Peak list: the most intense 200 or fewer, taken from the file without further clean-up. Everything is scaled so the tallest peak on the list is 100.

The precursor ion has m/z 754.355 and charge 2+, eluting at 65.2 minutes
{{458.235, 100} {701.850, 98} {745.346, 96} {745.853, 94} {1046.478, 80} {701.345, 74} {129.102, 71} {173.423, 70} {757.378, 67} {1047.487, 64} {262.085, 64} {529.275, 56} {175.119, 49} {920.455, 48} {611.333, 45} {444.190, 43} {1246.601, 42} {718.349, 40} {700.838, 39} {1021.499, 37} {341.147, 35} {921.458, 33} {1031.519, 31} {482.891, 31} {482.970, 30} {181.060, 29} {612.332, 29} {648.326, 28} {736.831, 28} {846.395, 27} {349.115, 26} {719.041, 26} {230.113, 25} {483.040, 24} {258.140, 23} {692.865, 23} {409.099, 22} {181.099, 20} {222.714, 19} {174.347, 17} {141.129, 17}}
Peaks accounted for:
| m/z | ion |
|---|---|
| 175.119 | y1 |
| 230.113 | b2 |
| 341.147 | b3-NH3 |
| 458.235 | y4 |
| 529.275 | y5 |
| 745.346 | precursor-H2O++ |
| 745.853 | precursor-H2O++ M+1 |
| 757.378 | y7 |
| 920.455 | y8 |
| 921.458 | y8 M+1 |
| 1021.499 | y9 |
Call: QTQETYDLAPADR
ID confidence: 0.99
Molecular formula: C63H98N18O25; Calculated monoisotopic mass: 1506.6951 Da; Explained intensity: 35%; Bond coverage: 7 of 12; Measured neutral mass: 1506.695 Da

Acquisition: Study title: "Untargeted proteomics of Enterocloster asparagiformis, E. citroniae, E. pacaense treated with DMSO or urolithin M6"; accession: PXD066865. Sample conditions: material: cell lysate; treatment: vehicle (DMSO); time: 4 h. For digestion, trypsin was used. For these measurements the instrument was Orbitrap Fusion.